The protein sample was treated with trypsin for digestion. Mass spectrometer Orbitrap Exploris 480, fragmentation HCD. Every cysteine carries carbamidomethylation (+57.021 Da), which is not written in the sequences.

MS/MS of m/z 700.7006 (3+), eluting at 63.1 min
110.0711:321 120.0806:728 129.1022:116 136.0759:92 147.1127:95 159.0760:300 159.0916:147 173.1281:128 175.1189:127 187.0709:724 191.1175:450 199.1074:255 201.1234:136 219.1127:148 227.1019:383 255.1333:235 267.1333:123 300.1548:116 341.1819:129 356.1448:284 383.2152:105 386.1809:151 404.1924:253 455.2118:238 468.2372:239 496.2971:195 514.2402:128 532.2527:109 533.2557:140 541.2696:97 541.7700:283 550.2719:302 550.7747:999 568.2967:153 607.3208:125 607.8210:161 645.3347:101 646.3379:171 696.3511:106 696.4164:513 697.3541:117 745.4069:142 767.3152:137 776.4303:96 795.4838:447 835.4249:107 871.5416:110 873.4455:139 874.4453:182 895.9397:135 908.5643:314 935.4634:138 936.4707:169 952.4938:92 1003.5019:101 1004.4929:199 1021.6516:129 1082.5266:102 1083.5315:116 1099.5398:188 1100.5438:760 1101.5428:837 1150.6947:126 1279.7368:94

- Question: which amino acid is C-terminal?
  Arginine, symbol R.

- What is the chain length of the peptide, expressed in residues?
  19 residues long.

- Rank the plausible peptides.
  #1 AFSGWGTNEELIVSILAHR | near certain

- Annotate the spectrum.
  175.1189  y1 +R
383.2152  y3 +AH
496.2971  y4 +L
696.4164  y6 +SI
795.4838  y7 +V
908.5643  y8 +I
1021.6516  y9 +L
1150.6947  y10 +E
1279.7368  y11 +E
776.4303  y14^2 +GTN
219.1127  b2 +AF
191.1175  a2
110.0711  H immonium
120.0806  F immonium
159.0916  W immonium

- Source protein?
  Annexin (ANNEXIN, G3E7M9, Glycine max), residues 23 to 41 (not unique: other genes encoding it, 1).